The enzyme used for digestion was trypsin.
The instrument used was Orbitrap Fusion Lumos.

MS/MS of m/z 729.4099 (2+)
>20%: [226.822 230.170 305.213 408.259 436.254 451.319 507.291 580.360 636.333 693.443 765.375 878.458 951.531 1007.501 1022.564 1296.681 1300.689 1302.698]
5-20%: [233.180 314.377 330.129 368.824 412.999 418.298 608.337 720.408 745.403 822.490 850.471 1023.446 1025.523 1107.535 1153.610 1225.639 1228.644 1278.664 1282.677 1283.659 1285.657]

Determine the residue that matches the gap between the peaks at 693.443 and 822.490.
Between the peaks lies a gap of 129.047, matching glutamate (E), for which the residue mass is 129.043.

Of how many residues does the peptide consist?
The peptide is 7 residues long.

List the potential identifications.
1. [+304.2071]-MAEEIEK[+304.2071] (very strong, 99%)

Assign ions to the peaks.
y1 at 451.319 | y2 at 580.360 | y3 at 693.443 | y4 at 822.490 | y5 at 951.531 | y6 at 1022.564 | b1 at 436.254 | b2 at 507.291 | b3 at 636.333 | b4 at 765.375 | b5 at 878.458 | b6 at 1007.501 | a1 at 408.259 | a3 at 608.337 | p-18^2 at 720.408 | AEE internal at 330.129 | whole tag at 305.213

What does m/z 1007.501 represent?
m/z: 1007.501 | Ion: b6 | Description: the first 6 residues (MAEEIE), charge 1+

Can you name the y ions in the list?
y1, y2, y3, y4, y5 and y6.